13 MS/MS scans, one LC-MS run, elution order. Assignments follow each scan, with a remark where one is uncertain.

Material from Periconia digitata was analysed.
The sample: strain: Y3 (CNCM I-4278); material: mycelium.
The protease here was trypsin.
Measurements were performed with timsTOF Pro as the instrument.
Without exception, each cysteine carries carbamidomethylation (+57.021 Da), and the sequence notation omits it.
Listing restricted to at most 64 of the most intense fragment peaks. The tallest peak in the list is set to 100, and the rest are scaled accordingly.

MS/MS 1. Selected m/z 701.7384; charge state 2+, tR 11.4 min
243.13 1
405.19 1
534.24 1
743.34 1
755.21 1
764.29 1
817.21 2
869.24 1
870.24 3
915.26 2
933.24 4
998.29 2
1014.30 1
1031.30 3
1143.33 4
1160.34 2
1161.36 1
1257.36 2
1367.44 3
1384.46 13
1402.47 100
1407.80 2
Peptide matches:
* IEEVDDDEEEK + an iron(III) ion in place of three protons (+52.911 Da) (site open) [uncertain, 40%]
* something unlisted [uncertain, 60%]
Annotated peaks:
- y3, 405.19
- y4, 534.24
- y6, 817.21
- y8, 1031.30
- y9, 1160.34
- b2, 243.13
- b7, 869.24
- b8, 998.29
- y9-NH3, 1143.33
- precursor, 1402.47

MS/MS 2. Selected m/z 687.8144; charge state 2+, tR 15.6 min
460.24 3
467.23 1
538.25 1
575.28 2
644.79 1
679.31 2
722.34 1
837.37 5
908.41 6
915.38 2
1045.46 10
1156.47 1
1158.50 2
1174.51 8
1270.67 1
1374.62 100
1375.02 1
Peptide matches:
* SIEHADFDGVER [secure, 99%]
Annotated peaks:
- y4, 460.24
- y5, 575.28
- y6, 722.34
- y7, 837.37
- y8, 908.41
- y9, 1045.46
- y10, 1174.51
- b4, 467.23
- b5, 538.25
- b8, 915.38
- precursor-NH3^2, 679.31
- precursor, 1374.62

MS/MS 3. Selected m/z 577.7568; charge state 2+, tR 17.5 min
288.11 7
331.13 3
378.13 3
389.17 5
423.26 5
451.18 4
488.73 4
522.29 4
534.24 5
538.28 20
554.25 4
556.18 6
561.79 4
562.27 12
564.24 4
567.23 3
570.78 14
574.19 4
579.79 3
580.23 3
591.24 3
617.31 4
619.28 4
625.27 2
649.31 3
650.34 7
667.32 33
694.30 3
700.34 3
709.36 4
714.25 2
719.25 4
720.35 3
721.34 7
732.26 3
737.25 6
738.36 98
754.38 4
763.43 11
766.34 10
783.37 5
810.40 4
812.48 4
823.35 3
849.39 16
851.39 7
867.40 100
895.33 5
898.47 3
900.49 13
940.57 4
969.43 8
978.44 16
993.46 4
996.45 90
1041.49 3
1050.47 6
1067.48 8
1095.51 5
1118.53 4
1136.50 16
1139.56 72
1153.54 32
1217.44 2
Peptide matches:
* SAEEAEDYLK [secure, 99%]
Annotated peaks:
- y3, 423.26
- y4, 538.28
- y5, 667.32
- y6, 738.36
- y7, 867.40
- y8, 996.45
- y9, 1067.48
- y9^2, 534.24
- b3, 288.11
- b7, 732.26
- b8, 895.33
- y5-H2O, 649.31
- y6-H2O, 720.35
- y6-NH3, 721.34
- y7-H2O, 849.39
- y8-H2O, 978.44
- y9-NH3, 1050.47
- b7-H2O, 714.25

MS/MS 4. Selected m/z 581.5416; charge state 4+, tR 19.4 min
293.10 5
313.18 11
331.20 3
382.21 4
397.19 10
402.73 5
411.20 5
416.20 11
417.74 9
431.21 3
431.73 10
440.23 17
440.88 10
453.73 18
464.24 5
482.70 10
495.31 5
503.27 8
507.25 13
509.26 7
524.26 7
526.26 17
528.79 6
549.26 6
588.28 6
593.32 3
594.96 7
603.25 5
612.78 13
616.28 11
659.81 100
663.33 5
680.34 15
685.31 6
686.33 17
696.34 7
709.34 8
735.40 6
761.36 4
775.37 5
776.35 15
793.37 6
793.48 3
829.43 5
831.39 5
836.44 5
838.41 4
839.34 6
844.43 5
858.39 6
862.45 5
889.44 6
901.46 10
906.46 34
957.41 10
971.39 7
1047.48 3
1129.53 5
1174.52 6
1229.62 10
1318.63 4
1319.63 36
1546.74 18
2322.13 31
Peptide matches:
* PSKPDPNGLVPESYRPEEPSK [probable, 90%]
Annotated peaks:
- y3, 331.20
- y6, 686.33
- y11, 1318.63
- y11^2, 659.81
- y12^2, 709.34
- b3, 313.18
- b8, 793.37
- b8^2, 397.19
- b9, 906.46
- b9^2, 453.73
- b10^2, 503.27
- b5-H2O, 507.25
- b8-H2O, 775.37
- b8-NH3, 776.35
- b9-NH3, 889.44

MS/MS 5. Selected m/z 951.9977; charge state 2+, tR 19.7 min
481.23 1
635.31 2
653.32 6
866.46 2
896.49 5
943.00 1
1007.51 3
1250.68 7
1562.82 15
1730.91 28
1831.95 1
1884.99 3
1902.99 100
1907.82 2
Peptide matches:
* ATPAPSQPSAVPAQVSAPAR [probable, 90%]
Annotated peaks:
- y9, 896.49
- y13, 1250.68
- y16, 1562.82
- y18, 1730.91
- y19, 1831.95
- b7, 653.32
- b11, 1007.51
- b7-H2O, 635.31
- precursor-H2O^2, 943.00
- precursor, 1902.99

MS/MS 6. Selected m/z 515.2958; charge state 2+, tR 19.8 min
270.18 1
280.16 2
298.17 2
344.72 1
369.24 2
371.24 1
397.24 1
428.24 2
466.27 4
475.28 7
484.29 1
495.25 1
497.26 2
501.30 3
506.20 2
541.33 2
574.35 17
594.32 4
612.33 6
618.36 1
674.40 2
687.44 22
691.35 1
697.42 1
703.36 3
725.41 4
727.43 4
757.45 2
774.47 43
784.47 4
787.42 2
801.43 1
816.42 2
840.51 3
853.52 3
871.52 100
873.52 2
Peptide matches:
* SAPSLVSQIK [secure, 99%]
Annotated peaks:
- y4, 475.28
- y5, 574.35
- y6, 687.44
- y7, 774.47
- y8, 871.52
- y7-NH3, 757.45
- y8-H2O, 853.52
- int(PSL-H2O), 280.16
- int(PSL), 298.17
- int(PSLV), 397.24
- int(LVSQ), 428.24
- int(PSLVSQ), 612.33

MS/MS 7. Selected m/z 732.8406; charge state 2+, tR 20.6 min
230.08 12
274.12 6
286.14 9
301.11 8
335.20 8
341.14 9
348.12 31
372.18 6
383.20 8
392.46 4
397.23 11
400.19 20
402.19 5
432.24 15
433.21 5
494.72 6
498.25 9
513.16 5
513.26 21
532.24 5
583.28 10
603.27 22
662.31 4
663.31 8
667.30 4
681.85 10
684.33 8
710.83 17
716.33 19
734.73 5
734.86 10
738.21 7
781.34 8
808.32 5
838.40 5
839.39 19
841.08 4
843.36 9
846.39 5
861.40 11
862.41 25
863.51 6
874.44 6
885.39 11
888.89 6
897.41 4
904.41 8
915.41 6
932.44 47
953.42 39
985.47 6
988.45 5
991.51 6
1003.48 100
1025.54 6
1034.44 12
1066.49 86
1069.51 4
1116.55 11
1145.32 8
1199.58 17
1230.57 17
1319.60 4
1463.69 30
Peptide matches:
* SEMLAAQASDGDLR isolated at M+1 [favoured, 80%]
* something unlisted [outside chance, 20%]
Annotated peaks:
- y6, 662.31
- y8, 861.40
- y9, 932.44
- y10, 1003.48
- y11, 1116.55
- b3, 348.12
- b5, 532.24
- b6, 603.27
- y7-NH3, 716.33
- y9-NH3, 915.41
- y10-H2O, 985.47
- y12-NH3, 1230.57
- int(GDL), 286.14
- y6+i, 663.31
- y8+i, 862.41

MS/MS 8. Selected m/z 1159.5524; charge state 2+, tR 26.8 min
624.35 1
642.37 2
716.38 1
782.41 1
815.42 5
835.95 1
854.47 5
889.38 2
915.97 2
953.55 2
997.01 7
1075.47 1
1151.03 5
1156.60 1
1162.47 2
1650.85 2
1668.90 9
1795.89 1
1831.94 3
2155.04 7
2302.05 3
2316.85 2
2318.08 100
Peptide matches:
* ATAALTLGTGDALSGEGGSGGGNNNR [uncertain, 55%]
* something unlisted [uncertain, 45%]
Annotated peaks:
- y10, 889.38
- y13, 1162.47
- b7, 642.37
- b13, 1156.60
- precursor-NH3^2, 1151.03
- precursor, 2318.08

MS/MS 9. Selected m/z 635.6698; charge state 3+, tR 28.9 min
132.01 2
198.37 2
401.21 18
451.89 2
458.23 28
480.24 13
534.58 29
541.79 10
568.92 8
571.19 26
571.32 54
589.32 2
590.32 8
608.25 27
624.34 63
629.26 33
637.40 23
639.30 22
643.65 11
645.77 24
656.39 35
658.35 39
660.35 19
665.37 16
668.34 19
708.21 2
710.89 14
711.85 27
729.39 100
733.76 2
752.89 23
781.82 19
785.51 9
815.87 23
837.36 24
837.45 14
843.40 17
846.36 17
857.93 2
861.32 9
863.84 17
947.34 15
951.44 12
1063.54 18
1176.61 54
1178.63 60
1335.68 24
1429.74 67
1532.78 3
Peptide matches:
* LLSAHTVDPELASLGPER [probable, 90%]
Annotated peaks:
- y3, 401.21
- y4, 458.23
- y5, 571.32
- y6, 658.35
- y7, 729.39
- b8, 837.45
- b10, 1063.54
- b11, 1176.61
- b12^2, 624.34
- b15^2, 752.89
- b14-H2O, 1429.74

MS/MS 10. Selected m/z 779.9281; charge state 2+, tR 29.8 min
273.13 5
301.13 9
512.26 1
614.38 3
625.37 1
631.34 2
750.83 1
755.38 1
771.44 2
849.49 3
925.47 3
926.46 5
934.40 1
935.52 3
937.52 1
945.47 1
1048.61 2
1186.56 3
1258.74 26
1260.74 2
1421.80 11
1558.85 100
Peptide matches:
* HYPLISYAPVISAK [probable, 90%]
Annotated peaks:
- y6, 614.38
- y9, 935.52
- y10, 1048.61
- y12, 1258.74
- y13, 1421.80
- b2, 301.13
- b8, 945.47
- a2, 273.13
- precursor-NH3^2, 771.44

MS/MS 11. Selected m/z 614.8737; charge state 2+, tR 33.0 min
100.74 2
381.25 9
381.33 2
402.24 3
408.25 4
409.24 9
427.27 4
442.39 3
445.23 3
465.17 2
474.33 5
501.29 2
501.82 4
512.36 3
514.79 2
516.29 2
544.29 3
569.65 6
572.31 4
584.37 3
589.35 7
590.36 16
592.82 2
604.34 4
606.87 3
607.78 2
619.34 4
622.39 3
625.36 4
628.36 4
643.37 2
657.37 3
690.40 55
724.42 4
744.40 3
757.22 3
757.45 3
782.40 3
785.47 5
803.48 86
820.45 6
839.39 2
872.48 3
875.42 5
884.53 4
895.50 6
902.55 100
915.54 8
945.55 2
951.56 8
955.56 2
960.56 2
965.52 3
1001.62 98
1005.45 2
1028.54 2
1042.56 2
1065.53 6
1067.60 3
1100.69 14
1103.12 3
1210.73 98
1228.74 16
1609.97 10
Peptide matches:
* QVVVLTDTLLK [secure, 99%]
Annotated peaks:
- y4, 474.33
- y5, 589.35
- y6, 690.40
- y7, 803.48
- y7^2, 402.24
- y8, 902.55
- y9, 1001.62
- y10, 1100.69
- y7-H2O, 785.47
- b4-H2O, 408.25
- b4-NH3, 409.24
- b6-H2O, 622.39
- precursor, 1228.74

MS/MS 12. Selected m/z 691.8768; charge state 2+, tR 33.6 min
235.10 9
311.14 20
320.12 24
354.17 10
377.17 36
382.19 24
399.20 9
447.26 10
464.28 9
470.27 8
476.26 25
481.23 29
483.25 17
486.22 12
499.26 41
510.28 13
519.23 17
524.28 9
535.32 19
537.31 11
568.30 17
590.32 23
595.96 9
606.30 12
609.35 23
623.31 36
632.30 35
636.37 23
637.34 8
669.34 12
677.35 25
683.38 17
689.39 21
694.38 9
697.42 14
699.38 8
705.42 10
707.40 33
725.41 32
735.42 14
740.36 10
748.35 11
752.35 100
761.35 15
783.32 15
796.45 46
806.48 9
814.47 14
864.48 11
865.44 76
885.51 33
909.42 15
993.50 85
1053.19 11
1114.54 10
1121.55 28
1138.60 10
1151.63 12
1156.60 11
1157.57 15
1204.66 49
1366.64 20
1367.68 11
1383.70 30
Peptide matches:
* ANAAAVPVVASVTAAA [favoured, 70%]
* something unlisted [outside chance, 30%]
Annotated peaks:
- y7, 590.32
- y8, 689.39
- y10, 885.51
- b5, 399.20
- b8, 694.38
- b10, 864.48
- b13, 1151.63
- b6-NH3, 481.23
- b8-NH3, 677.35
- b14-H2O, 1204.66
- precursor-NH3^2, 683.38

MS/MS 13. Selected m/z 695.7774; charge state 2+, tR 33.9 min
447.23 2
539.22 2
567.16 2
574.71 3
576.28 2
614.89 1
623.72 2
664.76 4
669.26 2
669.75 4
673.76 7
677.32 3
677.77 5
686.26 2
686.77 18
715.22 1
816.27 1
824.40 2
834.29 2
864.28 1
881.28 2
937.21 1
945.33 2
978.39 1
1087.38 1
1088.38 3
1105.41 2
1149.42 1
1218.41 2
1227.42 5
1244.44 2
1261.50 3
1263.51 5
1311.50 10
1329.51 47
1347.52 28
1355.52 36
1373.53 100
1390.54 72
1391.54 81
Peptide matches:
* EIGDVFTEWNK with an iron(III) ion in place of three protons (+52.911 Da); the site is not settled [uncertain, 40%]
* something unlisted [uncertain, 60%]
Annotated peaks:
- y3, 447.23
- y4, 576.28
- y5, 677.32
- y6, 824.40
- y9^2, 574.71
- y10, 1261.50
- b5, 567.16
- b10, 1244.44
- b10-NH3, 1227.42
- precursor-H2O^2, 686.77
- precursor, 1390.54
- precursor+i, 1391.54